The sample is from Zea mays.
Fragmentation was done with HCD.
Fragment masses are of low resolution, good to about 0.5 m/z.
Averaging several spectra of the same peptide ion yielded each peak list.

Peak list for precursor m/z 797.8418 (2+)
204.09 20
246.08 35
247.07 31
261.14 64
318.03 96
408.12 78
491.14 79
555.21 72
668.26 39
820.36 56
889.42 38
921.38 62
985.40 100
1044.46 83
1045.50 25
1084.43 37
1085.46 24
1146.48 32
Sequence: AMDEYTSEIFM[Oxidation]GGK
Probability correct: 0.99
Modified residues: oxidation on M11 | Backbone bonds with an ion: 7 of 13 | Protein's organism: Zea mays | Stretches of unproven order: A1-D3, E4-Y5, T6-E8, G13-K14
Annotation:
- y_2 +GK, 204.09
- y_3 +G, 261.14
- y_4 +M[Oxidation], 408.12
- y_5 +F, 555.21
- y_6 +I, 668.26
- y_9 +TSE, 985.40
- b_3 +AMD, 318.03